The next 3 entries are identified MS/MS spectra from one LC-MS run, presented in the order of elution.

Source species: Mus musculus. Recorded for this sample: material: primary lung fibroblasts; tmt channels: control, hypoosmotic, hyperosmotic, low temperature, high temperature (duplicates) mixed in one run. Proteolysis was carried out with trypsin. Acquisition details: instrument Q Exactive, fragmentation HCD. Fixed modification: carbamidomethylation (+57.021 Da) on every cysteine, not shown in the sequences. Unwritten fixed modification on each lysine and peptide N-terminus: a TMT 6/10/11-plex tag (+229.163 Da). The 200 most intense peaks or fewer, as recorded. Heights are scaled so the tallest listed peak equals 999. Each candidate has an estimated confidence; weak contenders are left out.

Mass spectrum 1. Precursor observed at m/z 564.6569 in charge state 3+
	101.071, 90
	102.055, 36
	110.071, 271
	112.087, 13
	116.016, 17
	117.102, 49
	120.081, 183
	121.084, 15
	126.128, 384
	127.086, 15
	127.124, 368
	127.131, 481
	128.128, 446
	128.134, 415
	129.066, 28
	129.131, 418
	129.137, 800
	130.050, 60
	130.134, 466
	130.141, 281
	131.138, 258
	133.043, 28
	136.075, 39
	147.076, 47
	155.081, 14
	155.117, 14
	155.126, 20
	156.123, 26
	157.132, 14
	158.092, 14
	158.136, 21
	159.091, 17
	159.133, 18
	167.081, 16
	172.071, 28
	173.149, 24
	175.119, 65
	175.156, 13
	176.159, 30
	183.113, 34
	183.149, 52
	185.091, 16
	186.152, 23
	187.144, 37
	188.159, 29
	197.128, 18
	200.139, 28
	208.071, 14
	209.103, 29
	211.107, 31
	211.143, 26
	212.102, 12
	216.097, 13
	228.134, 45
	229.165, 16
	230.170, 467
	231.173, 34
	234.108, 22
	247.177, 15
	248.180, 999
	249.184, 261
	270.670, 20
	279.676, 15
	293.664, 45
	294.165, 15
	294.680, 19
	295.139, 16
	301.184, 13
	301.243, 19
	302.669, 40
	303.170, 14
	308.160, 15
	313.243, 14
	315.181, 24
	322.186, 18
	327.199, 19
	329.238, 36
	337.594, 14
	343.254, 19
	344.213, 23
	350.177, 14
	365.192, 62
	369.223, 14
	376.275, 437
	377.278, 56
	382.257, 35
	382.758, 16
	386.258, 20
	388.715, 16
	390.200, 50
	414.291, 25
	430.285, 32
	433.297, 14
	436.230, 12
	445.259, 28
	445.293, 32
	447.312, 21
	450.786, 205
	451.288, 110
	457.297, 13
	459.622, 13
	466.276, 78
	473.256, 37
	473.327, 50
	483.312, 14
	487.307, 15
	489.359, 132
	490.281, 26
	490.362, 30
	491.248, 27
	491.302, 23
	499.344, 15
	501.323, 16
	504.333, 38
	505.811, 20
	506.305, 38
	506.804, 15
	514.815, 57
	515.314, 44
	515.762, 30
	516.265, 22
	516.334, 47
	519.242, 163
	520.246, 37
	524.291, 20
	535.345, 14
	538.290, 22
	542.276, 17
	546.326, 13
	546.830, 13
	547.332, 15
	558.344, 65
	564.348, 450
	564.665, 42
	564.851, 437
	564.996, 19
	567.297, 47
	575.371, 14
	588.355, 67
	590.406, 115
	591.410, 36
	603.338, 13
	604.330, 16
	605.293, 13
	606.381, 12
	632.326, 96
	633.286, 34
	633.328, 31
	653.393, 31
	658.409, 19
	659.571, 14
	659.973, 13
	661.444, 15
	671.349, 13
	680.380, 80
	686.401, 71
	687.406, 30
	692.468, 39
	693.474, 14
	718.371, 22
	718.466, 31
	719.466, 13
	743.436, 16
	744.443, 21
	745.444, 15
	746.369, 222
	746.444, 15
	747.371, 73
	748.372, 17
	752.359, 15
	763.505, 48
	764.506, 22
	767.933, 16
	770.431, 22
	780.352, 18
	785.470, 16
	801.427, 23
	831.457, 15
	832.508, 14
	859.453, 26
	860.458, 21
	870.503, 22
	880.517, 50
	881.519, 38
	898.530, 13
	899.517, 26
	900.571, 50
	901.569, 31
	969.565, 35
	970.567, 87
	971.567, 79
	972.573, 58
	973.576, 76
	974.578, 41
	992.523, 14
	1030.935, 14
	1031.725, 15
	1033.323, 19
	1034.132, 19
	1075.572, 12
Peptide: CEININGATLK with an M+1 precursor [0.99]
Mods: only the fixed ones | Bonds covered: 10 of 10 | Source protein: Fibrillin-1 (Fbn1, Q61554)
Assigned peaks:
immonium E: 102.055
reporter: 126.128
reporter: 127.124
reporter: 127.131
reporter: 128.128
reporter: 128.134
reporter: 129.131
reporter: 129.137
reporter: 130.134
reporter: 130.141
reporter: 131.138
immonium C(cam): 133.043
cleaved tag: 230.170
cleaved tag isotope: 231.173
y1: 376.275
y1 isotope: 377.278
b1: 390.200
y2: 489.359
y2 isotope: 490.362
a2: 491.248
b2: 519.242
b2 isotope: 520.246
y3: 590.406
y3 isotope: 591.410
a3: 604.330
b3: 632.326
b3 isotope: 633.328
y4: 661.444
a4: 718.371
y5: 718.466
y5 isotope: 719.466
b4: 746.369
b4 isotope: 747.371
b4 2nd isotope: 748.372
a5: 831.457
y6: 832.508
b5: 859.453
b5 isotope: 860.458

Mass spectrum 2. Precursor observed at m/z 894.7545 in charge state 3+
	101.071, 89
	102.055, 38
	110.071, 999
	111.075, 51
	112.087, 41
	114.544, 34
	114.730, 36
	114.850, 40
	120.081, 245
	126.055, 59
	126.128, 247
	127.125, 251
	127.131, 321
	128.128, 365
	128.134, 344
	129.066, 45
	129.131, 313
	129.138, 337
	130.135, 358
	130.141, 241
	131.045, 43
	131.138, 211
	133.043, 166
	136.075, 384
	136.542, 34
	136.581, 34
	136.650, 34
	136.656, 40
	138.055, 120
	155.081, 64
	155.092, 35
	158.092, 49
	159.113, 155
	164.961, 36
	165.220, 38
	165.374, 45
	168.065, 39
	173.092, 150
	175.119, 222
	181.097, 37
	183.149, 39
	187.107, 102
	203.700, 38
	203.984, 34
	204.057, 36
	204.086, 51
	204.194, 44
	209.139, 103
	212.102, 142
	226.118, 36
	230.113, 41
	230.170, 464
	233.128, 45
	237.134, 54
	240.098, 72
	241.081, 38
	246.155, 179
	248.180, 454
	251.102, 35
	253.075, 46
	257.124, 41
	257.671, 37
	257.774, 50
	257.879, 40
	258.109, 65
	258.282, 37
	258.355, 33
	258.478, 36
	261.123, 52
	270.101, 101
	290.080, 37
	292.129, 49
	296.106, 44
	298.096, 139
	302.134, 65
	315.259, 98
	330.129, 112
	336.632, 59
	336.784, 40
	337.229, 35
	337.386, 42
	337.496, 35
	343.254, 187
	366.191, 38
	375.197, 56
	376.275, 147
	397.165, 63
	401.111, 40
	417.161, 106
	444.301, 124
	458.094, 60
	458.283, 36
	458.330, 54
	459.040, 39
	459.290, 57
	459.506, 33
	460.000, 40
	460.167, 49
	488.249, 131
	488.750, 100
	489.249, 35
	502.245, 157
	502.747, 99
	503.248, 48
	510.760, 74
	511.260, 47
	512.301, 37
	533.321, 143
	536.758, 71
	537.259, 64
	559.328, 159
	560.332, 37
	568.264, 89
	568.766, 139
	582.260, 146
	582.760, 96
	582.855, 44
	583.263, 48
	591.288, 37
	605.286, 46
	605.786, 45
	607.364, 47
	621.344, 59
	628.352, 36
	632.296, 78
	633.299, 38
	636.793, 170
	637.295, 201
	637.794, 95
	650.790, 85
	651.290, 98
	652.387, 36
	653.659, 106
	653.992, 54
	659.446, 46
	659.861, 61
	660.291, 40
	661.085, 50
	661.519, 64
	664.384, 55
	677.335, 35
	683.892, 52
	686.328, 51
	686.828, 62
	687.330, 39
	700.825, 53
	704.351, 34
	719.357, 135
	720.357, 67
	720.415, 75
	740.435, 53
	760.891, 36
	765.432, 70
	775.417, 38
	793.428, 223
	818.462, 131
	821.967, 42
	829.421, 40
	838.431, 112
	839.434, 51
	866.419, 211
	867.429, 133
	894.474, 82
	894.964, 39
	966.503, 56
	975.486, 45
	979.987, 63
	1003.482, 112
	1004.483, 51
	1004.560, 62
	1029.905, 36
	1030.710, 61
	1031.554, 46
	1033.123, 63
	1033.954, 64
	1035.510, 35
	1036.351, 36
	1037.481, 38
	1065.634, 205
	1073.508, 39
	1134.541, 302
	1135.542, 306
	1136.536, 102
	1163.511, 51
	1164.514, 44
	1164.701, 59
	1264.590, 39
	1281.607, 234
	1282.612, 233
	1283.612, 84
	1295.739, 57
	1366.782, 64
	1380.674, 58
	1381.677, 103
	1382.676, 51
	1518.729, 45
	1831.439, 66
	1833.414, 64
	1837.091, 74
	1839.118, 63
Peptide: ITDCFHCHVFPYLEQEEAR with an M+2 precursor [0.99]
Mods: only the fixed ones | Bonds covered: 15 of 18 | Source protein: V-type proton ATPase subunit a (Tcirg1, Q91W06)
Assigned peaks:
immonium Q: 101.071
immonium E: 102.055
immonium H: 110.071
immonium H isotope: 111.075
immonium R-NH3: 112.087
immonium F: 120.081
reporter: 126.128
reporter: 127.125
reporter: 127.131
reporter: 128.128
reporter: 128.134
reporter: 129.131
reporter: 129.138
reporter: 130.135
reporter: 130.141
reporter: 131.138
immonium C(cam): 133.043
immonium Y: 136.075
y1-NH3: 158.092
y1: 175.119
cleaved tag: 230.170
y2: 246.155
a1: 315.259
int. EEA: 330.129
b1: 343.254
y3: 375.197
int. CHV: 397.165
b2: 444.301
b6++: 502.245
b6++ isotope: 502.747
int. PYLE: 503.248
b3: 559.328
b3 isotope: 560.332
b7++: 582.260
b7++ isotope: 582.760
b7++ 2nd isotope: 583.263
y5: 632.296
y5 isotope: 633.299
b8++: 650.790
b8++ isotope: 651.290
b4: 719.357
b4 isotope: 720.357
a5: 838.431
a5 isotope: 839.434
b5: 866.419
b5 isotope: 867.429
a6: 975.486
b6: 1003.482
b6 isotope: 1004.483
y8: 1037.481
y9: 1134.541
y9 isotope: 1135.542
y9 2nd isotope: 1136.536
b7: 1163.511
b7 isotope: 1164.514
y10-NH3: 1264.590
y10: 1281.607
y10 isotope: 1282.612
y10 2nd isotope: 1283.612
y11: 1380.674
y11 isotope: 1381.677
y11 2nd isotope: 1382.676

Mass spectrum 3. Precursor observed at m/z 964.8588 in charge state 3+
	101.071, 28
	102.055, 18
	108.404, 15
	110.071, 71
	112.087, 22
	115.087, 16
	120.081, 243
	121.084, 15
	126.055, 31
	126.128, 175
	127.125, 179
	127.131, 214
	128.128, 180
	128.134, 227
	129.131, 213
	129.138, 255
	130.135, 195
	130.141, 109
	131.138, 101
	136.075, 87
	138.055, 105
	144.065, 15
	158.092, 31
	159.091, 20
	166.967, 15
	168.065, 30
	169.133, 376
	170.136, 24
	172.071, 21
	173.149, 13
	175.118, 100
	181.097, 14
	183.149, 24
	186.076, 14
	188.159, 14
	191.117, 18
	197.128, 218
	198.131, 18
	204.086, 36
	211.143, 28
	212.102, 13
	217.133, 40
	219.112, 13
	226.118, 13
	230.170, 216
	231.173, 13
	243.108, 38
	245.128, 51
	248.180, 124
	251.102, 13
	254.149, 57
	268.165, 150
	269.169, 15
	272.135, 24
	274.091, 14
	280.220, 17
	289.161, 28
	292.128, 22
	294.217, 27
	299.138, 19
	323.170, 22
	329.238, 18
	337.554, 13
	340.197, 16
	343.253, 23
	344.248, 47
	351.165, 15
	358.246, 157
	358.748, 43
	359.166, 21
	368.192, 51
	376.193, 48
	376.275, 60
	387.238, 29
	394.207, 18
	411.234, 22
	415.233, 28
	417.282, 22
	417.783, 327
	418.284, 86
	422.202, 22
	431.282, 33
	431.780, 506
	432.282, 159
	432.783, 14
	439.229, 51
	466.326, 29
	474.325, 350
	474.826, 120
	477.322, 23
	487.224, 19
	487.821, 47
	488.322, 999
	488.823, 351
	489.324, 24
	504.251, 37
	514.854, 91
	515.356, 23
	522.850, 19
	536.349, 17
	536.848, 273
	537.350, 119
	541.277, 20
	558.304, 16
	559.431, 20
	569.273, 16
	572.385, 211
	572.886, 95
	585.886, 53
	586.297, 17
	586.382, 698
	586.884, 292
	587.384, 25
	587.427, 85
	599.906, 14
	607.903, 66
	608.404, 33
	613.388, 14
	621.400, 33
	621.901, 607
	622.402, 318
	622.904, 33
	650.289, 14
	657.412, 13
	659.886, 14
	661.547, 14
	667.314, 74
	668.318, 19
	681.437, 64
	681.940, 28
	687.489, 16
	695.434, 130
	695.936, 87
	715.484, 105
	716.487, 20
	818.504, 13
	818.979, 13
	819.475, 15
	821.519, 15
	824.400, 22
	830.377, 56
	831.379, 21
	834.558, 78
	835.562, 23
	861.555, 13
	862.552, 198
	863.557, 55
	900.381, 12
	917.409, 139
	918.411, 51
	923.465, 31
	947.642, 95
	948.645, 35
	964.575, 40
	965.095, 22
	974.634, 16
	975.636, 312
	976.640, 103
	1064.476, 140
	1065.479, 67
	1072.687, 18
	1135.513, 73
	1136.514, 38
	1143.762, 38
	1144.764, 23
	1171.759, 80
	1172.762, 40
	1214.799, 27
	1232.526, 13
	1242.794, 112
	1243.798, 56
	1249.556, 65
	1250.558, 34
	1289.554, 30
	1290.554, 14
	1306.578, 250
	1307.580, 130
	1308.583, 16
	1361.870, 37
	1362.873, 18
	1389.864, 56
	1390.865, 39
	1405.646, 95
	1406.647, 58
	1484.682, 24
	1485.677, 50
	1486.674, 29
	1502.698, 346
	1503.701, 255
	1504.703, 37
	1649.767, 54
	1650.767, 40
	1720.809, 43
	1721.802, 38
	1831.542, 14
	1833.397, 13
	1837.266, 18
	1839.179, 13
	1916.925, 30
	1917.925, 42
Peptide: KQFLPVAFPVGNAFSYYQSNR with an M+1 precursor [0.99]
Mods: only the fixed ones | Bonds covered: 20 of 20
Assigned peaks:
immonium Q: 101.071
immonium R-NH3: 112.087
immonium F: 120.081
immonium F isotope: 121.084
reporter: 126.128
reporter: 127.125
reporter: 127.131
reporter: 128.128
reporter: 128.134
reporter: 129.131
reporter: 129.138
reporter: 130.135
reporter: 130.141
reporter: 131.138
immonium Y: 136.075
y1-NH3: 158.092
int. PV-CO: 169.133
int. PV-CO isotope: 170.136
int. GN: 172.071
y1: 175.118
int. LP-CO: 183.149
int. AF-CO: 191.117
int. PV: 197.128
int. PV isotope: 198.131
int. LP: 211.143
int. FP-CO: 217.133
int. AF: 219.112
cleaved tag: 230.170
cleaved tag isotope: 231.173
int. GNA: 243.108
int. FP: 245.128
int. SY: 251.102
int. PVG: 254.149
int. PVA: 268.165
int. PVA isotope: 269.169
y2-NH3: 272.135
y2: 289.161
int. YQ: 292.128
b1++: 294.217
b2++: 358.246
b2++ isotope: 358.748
y3-NH3: 359.166
int. PVGN: 368.192
y3: 376.193
int. PVAF: 415.233
b3++: 431.780
b3++ isotope: 432.282
b3++ 2nd isotope: 432.783
int. PVGNA: 439.229
y4-NH3: 487.224
b4++: 488.322
b4++ isotope: 488.823
b4++ 2nd isotope: 489.324
y4: 504.251
b5++: 536.848
b5++ isotope: 537.350
a1: 559.431
int. PVGNAF: 586.297
b6++: 586.382
b6++ isotope: 586.884
b6++ 2nd isotope: 587.384
b1: 587.427
b7-NH3++: 613.388
b7++: 621.901
b7++ isotope: 622.402
b7++ 2nd isotope: 622.904
y5-NH3: 650.289
y5: 667.314
y5 isotope: 668.318
a2: 687.489
b8++: 695.434
b8++ isotope: 695.936
b2: 715.484
b2 isotope: 716.487
y6: 830.377
y6 isotope: 831.379
a3: 834.558
a3 isotope: 835.562
b3: 862.552
b3 isotope: 863.557
y7-NH3: 900.381
y7: 917.409
y7 isotope: 918.411
a4: 947.642
a4 isotope: 948.645
b4: 975.636
b4 isotope: 976.640
y8: 1064.476
y8 isotope: 1065.479
b5: 1072.687
y9: 1135.513
y9 isotope: 1136.514
a6: 1143.762
a6 isotope: 1144.764
b6: 1171.759
b6 isotope: 1172.762
a7: 1214.799
y10-NH3: 1232.526
b7: 1242.794
b7 isotope: 1243.798
y10: 1249.556
y10 isotope: 1250.558
y11-NH3: 1289.554
y11-NH3 isotope: 1290.554
y11: 1306.578
y11 isotope: 1307.580
y11 2nd isotope: 1308.583
a8: 1361.870
a8 isotope: 1362.873
b8: 1389.864
b8 isotope: 1390.865
y12: 1405.646
y12 isotope: 1406.647
y13-H2O: 1484.682
y13-NH3: 1485.677
y13-NH3 isotope: 1486.674
y13: 1502.698
y13 isotope: 1503.701
y13 2nd isotope: 1504.703
y14: 1649.767
y14 isotope: 1650.767
y15: 1720.809
y15 isotope: 1721.802
y17: 1916.925
y17 isotope: 1917.925